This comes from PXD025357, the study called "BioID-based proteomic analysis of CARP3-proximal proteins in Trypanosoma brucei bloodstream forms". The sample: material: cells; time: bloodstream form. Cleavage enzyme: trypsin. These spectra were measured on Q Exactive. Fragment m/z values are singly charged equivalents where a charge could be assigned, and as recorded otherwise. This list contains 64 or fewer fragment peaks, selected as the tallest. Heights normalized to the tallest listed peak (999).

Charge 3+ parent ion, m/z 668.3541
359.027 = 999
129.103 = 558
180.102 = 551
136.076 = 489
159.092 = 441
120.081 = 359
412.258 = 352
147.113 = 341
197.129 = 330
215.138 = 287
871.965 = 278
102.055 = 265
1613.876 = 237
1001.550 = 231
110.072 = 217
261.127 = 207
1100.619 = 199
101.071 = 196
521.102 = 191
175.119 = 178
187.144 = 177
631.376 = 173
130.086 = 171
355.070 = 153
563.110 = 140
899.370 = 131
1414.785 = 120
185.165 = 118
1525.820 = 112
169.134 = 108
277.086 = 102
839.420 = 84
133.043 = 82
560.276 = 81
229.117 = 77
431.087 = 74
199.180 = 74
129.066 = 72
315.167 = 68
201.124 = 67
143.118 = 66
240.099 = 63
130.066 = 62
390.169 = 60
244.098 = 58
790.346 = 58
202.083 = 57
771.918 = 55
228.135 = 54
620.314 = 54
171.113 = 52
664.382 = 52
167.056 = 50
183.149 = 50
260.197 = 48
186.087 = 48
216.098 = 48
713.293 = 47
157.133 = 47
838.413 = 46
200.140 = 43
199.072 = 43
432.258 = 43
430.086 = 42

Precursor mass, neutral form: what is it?
With 1.00728 as the proton mass, (m/z − 1.00728) × 3 = 2002.040 Da.

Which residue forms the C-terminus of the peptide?
The residue is lysine (K).

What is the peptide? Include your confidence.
{"IM(+15.99)EAQSNIVEQLKENIK": "99%"}

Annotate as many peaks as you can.
imm(Q) 101.07
imm(E) 102.06
y1-H2O 129.10
y1-NH3 130.09
y1 147.11
b2-CH4SO 197.13
y2 260.20
b2 261.13
internal SNI 315.17
b3 390.17
y5 631.38
y11^2 664.38
y13^2 771.92
b7 790.35
b8-CH4SO 839.42
y15^2 871.97
y8 1001.55
y9 1100.62
y12 1414.79
y13-NH3 1525.82
y14 1613.88

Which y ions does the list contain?
y1, y2, y5, y8, y9, y11, y12, y13, y14 and y15.